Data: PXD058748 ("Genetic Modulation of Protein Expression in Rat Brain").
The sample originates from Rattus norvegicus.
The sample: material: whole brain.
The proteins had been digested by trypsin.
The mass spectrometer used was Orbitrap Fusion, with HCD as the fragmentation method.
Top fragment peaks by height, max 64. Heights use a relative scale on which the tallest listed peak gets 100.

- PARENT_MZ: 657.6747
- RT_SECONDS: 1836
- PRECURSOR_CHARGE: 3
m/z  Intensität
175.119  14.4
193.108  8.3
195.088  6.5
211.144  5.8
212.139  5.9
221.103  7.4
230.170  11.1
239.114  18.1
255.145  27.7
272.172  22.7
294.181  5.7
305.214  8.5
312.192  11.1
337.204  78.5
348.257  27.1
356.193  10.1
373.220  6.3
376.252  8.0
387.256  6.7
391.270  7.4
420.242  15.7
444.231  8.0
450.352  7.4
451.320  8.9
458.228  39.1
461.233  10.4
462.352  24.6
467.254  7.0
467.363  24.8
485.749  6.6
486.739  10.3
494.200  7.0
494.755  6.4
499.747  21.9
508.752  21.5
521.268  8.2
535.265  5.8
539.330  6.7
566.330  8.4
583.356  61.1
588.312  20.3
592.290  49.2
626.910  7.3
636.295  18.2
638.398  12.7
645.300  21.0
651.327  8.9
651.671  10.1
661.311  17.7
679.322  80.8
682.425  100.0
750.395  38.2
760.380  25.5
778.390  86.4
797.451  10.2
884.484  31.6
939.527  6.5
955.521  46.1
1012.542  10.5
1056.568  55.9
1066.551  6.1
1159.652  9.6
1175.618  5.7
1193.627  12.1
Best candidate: [TMTpro]-DGDSVHTASDVPLTPR 99%
Mods: a TMTpro tag on the N-terminus
Monoisotopic mass: 1970.0030 Da
Explained intensity: 73%
Backbone bonds with an ion: 13 of 15
From protein: Synaptotagmin-17 (Syt17, Q62807)
Protein positions: 70-85
Species: Rattus norvegicus
Explained peaks: 175.12 y(1) | 211.14 int. PL | 221.10 int. HT-H2O | 239.11 int. HT | 255.15 y(2)-NH3 | 272.17 y(2) | 294.18 int. PLT-H2O | 305.21 cleaved tag | 312.19 int. PLT | 356.19 y(3)-NH3 | 373.22 y(3) | 420.24 b(1) | 458.23 b(6)++ | 499.75 b(7)-H2O++ | 508.75 b(7)++ | 535.27 b(8)-H2O++ | 566.33 y(5)-NH3 | 583.36 y(5) | 588.31 y(11)-H2O++ | 592.29 b(3) | 636.30 b(10)-H2O++ | 645.30 b(10)++ | 651.33 a(4) | 651.67 precursor-H2O+++ | 661.31 b(4)-H2O | 679.32 b(4) | 682.43 y(6) | 750.40 a(5) | 760.38 b(5)-H2O | 778.39 b(5) | 797.45 y(7) | 884.48 y(8) | 955.52 y(9) | 1056.57 y(10) | 1175.62 y(11)-H2O | 1193.63 y(11)